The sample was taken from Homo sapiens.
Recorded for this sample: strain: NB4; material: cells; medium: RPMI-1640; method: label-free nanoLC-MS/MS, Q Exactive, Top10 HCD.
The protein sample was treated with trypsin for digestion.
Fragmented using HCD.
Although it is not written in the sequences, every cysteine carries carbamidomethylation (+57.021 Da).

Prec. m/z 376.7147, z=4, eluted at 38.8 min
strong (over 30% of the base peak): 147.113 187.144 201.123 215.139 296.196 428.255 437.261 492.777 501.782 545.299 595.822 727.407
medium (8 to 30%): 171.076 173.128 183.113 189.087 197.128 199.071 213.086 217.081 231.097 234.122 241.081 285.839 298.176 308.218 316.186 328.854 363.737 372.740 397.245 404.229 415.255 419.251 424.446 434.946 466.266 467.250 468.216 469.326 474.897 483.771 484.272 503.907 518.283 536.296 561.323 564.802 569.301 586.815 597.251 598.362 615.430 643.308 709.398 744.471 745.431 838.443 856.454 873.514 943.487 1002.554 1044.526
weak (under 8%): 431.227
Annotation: 147.113 [y1], 171.076 [int. TS-H2O], 173.128 [a2], 183.113 [b2-H2O], 187.144 [int. TL-CO], 189.087 [int. TS], 197.128 [int. TL-H2O], 199.071 [int. SE-H2O], 201.123 [b2], 215.139 [int. TL], 217.081 [int. SE], 296.196 [b3-H2O], 298.176 [int. TLT-H2O], 308.218 [y5++], 316.186 [int. TLT], 363.737 [y6-H2O++], 372.740 [y6++], 397.245 [b4-H2O], 415.255 [b4], 428.255 [y7-H2O++], 437.261 [y7++], 469.326 [int. ARLK], 484.272 [b5-H2O], 492.777 [y8-H2O++], 501.782 [y8++], 536.296 [y9-H2O++], 545.299 [y9++], 586.815 [y10-H2O++], 595.822 [y10++], 615.430 [y5], 744.471 [y6], 873.514 [y7], 1002.554 [y8]
Plausible peptides: {"VTLTSEEEARLKK": "99%"}
Modifications: none; Precursor error: -0.5 ppm; Protein: L-lactate dehydrogenase A chain (LDHA, P00338); Location: 306-318